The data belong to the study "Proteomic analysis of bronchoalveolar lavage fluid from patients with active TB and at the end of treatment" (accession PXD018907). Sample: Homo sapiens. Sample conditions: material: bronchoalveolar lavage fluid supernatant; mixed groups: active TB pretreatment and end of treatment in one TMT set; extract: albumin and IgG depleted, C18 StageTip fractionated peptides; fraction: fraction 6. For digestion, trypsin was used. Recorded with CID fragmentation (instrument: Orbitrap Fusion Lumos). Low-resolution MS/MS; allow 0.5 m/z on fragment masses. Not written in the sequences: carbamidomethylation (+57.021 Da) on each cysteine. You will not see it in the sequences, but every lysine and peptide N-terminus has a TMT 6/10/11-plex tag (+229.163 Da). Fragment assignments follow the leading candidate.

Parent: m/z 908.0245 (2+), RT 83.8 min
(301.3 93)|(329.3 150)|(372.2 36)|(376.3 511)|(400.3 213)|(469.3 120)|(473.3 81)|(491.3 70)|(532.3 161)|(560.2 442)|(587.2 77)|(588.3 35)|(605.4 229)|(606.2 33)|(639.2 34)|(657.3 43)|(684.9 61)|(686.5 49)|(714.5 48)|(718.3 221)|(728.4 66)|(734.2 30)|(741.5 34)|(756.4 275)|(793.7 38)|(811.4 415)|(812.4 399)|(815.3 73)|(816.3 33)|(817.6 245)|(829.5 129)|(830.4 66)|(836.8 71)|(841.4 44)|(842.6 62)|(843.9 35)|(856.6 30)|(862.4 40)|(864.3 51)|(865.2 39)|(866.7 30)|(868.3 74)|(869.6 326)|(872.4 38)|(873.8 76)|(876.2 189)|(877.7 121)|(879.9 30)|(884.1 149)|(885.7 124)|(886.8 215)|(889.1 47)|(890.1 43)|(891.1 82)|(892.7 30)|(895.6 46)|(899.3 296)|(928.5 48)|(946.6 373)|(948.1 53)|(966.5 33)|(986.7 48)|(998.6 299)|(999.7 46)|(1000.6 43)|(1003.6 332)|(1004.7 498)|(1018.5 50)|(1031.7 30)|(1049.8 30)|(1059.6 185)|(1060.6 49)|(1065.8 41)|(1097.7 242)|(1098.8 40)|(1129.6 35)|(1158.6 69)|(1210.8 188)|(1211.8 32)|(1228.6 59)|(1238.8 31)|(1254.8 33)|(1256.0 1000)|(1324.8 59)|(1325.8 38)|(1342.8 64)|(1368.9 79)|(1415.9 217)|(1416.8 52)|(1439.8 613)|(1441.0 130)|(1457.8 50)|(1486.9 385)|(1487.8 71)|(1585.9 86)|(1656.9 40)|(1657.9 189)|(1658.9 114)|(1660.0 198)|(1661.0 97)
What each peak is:
376.3 → y(1) +K
491.3 → y(2) +D
605.4 → y(3) +N
718.3 → y(4) +I
817.6 → y(5) +V
946.6 → y(6) +E
1059.6 → y(7) +I
1256.0 → y(9) +PV
1415.9 → y(10) +C
1486.9 → y(11) +A
329.3 → b(1) +V
400.3 → b(2) +A
560.2 → b(3) +C
657.3 → b(4) +P
756.4 → b(5) +V
869.6 → b(6) +I
998.6 → b(7) +E
1097.7 → b(8) +V
1210.8 → b(9) +I
1324.8 → b(10) +N
1439.8 → b(11) +D
473.3 → y(2)-H2O
1238.8 → y(9)-NH3
301.3 → a(1)
532.3 → a(3)
728.4 → a(5)
899.3 → parent-H2O^2
606.2 → y(3) isotope
999.7 → b(7) isotope
1060.6 → y(7) isotope
1098.8 → b(8) isotope
1211.8 → b(9) isotope
1325.8 → b(10) isotope
1416.8 → y(10) isotope
1441.0 → b(11) isotope
1487.8 → y(11) isotope
Top hit: VACPVIEVINDK
Est. probability: 0.99
Also possible: n/a
Molecular formula: C75[13C]8H141N17[15N]2O23S | Calculated mass: 1814.0378 Da | Mass error: -1.8 ppm | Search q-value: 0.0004 | Source protein: Polypeptide N-acetylgalactosaminyltransferase 5 (GALNT5, Q7Z7M9) | Measured neutral mass: 1814.034 Da | Stretches of unproven order: none